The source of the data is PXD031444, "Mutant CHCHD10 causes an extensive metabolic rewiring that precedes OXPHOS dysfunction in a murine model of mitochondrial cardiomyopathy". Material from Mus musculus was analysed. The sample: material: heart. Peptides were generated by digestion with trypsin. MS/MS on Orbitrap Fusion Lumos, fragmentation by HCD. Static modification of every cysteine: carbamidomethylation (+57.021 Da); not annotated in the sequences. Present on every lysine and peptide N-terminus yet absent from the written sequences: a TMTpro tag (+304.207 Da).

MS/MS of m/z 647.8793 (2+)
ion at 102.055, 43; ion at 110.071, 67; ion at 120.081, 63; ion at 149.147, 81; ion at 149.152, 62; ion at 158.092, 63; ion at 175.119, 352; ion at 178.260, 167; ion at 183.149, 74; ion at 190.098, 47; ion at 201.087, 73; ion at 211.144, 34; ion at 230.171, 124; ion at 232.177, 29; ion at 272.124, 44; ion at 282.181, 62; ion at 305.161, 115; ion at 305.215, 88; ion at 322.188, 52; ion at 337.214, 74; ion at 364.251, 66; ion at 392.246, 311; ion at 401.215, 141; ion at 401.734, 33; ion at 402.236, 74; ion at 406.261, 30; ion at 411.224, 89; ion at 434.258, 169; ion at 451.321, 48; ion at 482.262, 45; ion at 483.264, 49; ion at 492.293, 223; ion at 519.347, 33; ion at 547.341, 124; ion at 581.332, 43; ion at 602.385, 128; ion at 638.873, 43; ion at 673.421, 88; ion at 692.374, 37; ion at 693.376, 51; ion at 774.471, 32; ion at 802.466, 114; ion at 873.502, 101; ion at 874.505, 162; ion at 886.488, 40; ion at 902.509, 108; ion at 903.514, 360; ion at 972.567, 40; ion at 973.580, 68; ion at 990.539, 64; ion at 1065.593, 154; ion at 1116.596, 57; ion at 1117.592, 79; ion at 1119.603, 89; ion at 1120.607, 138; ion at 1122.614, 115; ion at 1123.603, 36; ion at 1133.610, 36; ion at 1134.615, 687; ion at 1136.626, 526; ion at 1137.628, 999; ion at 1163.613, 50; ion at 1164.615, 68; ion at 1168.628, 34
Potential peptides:
#1 SPIAEAVFR via the M+1 peak	probable
#2 STEAIRASR	outside chance
Modified residues: only the fixed ones
Share of listed intensity explained: 37%
Backbone bonds with an ion: 7 of 8
Observed mass: 1293.744 Da (M+1 peak)
Annotation (first sequence): 102.055 imm E, 120.081 imm F, 158.092 y1-NH3, 175.119 y1, 272.124 int. AEA, 282.181 int. PIA, 305.161 y2-NH3, 305.215 cleaved tag, 322.188 y2, 364.251 a1, 392.246 b1, 411.224 int. PIAE, 482.262 int. PIAEA, 492.293 y4, 581.332 int. PIAEAV, 602.385 b3, 673.421 b4, 692.374 y6, 693.376 y6 isotope, 774.471 a5, 802.466 b5, 873.502 b6, 874.505 b6 isotope, 902.509 y8, 903.514 y8 isotope, 972.567 b7